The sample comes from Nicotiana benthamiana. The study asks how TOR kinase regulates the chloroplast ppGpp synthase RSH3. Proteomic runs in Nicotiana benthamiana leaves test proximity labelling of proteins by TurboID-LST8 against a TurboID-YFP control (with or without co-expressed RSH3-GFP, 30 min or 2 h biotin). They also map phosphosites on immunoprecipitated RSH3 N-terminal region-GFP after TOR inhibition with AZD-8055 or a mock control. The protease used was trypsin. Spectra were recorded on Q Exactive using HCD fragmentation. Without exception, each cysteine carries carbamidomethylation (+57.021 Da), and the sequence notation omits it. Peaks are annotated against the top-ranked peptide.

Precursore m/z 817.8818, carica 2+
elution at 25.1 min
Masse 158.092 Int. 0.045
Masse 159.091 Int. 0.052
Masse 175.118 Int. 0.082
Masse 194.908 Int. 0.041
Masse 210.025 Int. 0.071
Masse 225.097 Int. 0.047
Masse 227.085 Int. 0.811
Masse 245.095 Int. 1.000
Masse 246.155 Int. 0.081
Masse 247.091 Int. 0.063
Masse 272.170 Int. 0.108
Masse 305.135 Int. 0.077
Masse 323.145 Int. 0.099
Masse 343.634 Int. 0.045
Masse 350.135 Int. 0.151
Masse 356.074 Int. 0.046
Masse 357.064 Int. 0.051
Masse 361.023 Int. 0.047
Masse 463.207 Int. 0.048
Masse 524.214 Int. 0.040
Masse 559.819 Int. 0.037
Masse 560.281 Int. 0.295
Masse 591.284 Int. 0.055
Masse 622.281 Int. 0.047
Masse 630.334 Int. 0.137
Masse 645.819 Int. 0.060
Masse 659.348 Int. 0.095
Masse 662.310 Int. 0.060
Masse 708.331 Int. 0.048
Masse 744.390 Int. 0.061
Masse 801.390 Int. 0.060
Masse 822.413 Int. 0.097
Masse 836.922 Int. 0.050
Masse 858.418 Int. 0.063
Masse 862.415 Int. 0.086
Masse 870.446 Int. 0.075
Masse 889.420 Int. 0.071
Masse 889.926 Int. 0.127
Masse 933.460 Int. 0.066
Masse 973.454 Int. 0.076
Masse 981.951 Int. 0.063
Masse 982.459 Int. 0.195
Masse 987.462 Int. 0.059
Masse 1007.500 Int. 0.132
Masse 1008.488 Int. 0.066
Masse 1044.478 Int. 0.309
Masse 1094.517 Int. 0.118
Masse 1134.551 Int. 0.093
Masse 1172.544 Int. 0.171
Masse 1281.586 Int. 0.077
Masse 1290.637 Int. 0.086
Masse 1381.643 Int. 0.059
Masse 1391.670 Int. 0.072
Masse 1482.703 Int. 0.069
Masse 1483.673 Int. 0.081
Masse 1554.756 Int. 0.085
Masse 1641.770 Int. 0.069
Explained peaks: 175.118 [y1 +R] | 272.170 [y2 +P] | 630.334 [y5 +PNF] | 744.390 [y6 +N] | 858.418 [y7 +N] | 987.462 [y8 +E] | 1044.478 [y9 +G] | 1172.544 [y10 +Q] | 350.135 [b3 +ADY] | 591.284 [b5 +LQ] | 158.092 [y1-NH3]
Interpretation: ADYLQGENNPNFPR, 99%
PTMs: none
Error: +0.3 ppm
Matched intensity: 19%
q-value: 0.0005
Precursor neutral mass: 1633.749 Da
Order not shown by the fragments: A1-Y3, P10-F12